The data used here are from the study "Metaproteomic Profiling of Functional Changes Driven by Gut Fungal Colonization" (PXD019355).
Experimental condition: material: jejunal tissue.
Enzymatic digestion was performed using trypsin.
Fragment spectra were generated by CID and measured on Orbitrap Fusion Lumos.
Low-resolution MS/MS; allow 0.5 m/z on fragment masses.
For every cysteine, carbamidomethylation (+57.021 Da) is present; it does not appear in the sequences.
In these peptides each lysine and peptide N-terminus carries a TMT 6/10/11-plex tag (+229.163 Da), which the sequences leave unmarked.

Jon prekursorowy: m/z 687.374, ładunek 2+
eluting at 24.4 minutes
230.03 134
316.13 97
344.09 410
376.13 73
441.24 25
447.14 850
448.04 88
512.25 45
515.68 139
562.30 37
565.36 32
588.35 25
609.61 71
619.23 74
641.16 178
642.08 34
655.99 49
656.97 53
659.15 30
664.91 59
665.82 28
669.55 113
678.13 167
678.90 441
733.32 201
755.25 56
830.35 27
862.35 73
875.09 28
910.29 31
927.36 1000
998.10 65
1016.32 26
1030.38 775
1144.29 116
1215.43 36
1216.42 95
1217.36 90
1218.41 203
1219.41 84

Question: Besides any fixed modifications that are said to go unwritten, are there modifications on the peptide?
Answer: Negative.

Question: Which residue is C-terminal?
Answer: K, lysine.

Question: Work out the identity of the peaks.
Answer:
ion	m/z
y1	376.13
y2	447.14
y3	562.30
y4	619.23
y5	733.32
y6	862.35
y8	1030.38
y8^2+	515.68
b1	344.09
b2	441.24
b3	512.25
b4	641.16
b5	755.25
b7	927.36
b7-NH3	910.29
a1	316.13
precursor-H2O^2+	678.13
y2 iso1	448.04
b4 iso1	642.08

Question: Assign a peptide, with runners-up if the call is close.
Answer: NPAENGDAK, 99%

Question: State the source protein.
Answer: Non-histone chromosomal protein HMG-17 (Hmgn2, P09602), residues 68 to 76; the same sequence is also encoded elsewhere (other genes: 1).

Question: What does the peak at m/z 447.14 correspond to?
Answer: m/z 447.14 is identified as y2, representing the last 2 residues (AK), charge 1+.